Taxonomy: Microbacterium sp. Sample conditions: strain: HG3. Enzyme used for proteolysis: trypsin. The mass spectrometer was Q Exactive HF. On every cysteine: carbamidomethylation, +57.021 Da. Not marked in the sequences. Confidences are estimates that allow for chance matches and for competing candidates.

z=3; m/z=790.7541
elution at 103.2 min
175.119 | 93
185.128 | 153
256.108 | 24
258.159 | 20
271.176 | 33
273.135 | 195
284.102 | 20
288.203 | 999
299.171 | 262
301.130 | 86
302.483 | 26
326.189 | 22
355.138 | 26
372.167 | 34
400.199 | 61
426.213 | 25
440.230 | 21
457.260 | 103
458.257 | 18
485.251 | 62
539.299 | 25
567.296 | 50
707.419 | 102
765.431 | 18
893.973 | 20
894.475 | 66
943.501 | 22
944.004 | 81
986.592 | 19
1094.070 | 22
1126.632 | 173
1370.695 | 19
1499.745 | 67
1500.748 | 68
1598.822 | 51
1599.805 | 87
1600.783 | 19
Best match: LANWVEEDPSSRPFLLLDLR
Match confidence: 90%
Elemental formula: C108H168N28O32
Calculated mass: 2369.2379 Da
Mass error: +1.1 ppm
Bonds covered: 8 of 19
Neutral mass: 2369.240 Da
Order not fixed by the main ion series: L1-A2, E6-D8, P9-R12, P13-D18
Fragment matches: 288.203 -> y2, 299.171 -> b3, 273.135 -> int. NW-CO, 185.128 -> b2, 707.419 -> y12 2+, 175.119 -> y1, 301.130 -> int. NW, 485.251 -> b4, 400.199 -> int. NWV, 567.296 -> b5-NH3, 372.167 -> int. ANW, 271.176 -> a3, 943.501 -> y16 2+, 893.973 -> y15 2+, 986.592 -> y8